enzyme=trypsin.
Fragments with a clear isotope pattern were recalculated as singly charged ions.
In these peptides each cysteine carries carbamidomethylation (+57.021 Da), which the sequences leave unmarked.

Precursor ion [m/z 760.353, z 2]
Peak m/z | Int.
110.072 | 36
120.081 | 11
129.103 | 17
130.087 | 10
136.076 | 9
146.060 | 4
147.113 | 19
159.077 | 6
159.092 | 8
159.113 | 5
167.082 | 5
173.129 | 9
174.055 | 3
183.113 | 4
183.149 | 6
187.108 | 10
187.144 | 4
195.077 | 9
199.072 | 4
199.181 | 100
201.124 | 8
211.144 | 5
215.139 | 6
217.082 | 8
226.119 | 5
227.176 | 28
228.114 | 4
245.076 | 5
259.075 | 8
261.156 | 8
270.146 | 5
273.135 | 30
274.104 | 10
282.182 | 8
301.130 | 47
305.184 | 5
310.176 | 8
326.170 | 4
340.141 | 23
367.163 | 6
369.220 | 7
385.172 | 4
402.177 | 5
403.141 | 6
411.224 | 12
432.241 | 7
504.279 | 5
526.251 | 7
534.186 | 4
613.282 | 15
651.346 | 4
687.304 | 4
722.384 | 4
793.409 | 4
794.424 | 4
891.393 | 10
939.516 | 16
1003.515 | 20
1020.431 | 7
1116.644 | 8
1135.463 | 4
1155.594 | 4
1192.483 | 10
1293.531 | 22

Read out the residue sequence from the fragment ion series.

The uncharged mass of the precursor at m/z 760.353 (2+) is 1518.691 Da.

y series (read from the C-terminus; start 19.018, water plus a proton):
y1 147.113: +128.095 = K
y2 310.176: +163.063 = Y
y3 411.224: +101.048 = T
y4 526.251: +115.027 = D
y5 613.282: +87.031 = S
y7 891.393: +278.111 = a gap that could be F + M
y8 1020.431: +129.038 = E
y9 1135.463: +115.032 = D
y10 1192.483: +57.020 = G
y11 1293.531: +101.048 = T
From: last y ion; to: whole peptide (MH+); difference: 226.17 = possibly L/I + L/I

Combined: [226.17 Da]TGDE[278.111 Da]SDTYK. These steps give only the mass of each gap.

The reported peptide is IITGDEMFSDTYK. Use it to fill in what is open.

226.17 Da is II, whose residues add up to 226.168.
278.111 Da is MF, whose residues add up to 278.109.
Peptide mass: 1518.691 Da (calculated).

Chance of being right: 0.99
Peak assignments: imm F (120.081) | y1-H2O (129.103) | y1-NH3 (130.087) | imm Y (136.076) | y1 (147.113) | a2 (199.181) | b2 (227.176) | int(TGD) (274.104) | y2 (310.176) | y3 (411.224) | y4 (526.251) | y5 (613.282) | y7 (891.393) | y8 (1020.431) | y9 (1135.463) | y10 (1192.483) | y11 (1293.531)